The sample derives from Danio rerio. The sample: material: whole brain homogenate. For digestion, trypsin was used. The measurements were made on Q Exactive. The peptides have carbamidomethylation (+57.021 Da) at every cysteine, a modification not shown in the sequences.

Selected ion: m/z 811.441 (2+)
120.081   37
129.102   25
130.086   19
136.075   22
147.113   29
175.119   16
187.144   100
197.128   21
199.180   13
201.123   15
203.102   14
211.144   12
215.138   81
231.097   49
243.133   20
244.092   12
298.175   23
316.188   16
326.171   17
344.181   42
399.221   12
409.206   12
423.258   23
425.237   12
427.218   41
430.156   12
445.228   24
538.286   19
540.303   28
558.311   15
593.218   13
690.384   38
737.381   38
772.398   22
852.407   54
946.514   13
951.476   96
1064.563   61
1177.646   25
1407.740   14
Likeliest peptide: TLTELIVDAQDYIK (99%)
Formula: C73H120N16O25 | Cleavages seen: 10 of 13 | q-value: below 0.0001 | Source protein: Nucleolar transcription factor 1 isoform X1 (ubtf, A0AC58IGH3) | Position in protein: 76-89 | Measured neutral mass: 1620.867 Da
Identified fragments: 129.102 y(1)-H2O; 130.086 y(1)-NH3; 136.075 Y immonium; 147.113 y(1); 187.144 a(2); 197.128 b(2)-H2O; 203.102 internal-TE-CO; 215.138 b(2); 231.097 internal-TE; 243.133 internal-EL; 244.092 internal-QD; 298.175 b(3)-H2O; 316.188 b(3); 326.171 internal-LTE-H2O; 344.181 internal-LTE; 399.221 internal-IVDA; 423.258 y(3); 427.218 b(4)-H2O; 430.156 internal-DAQD; 445.228 b(4); 538.286 y(4); 540.303 b(5)-H2O; 558.311 b(5); 737.381 y(6); 852.407 y(7); 951.476 y(8); 1064.563 y(9); 1177.646 y(10); 1407.740 y(12)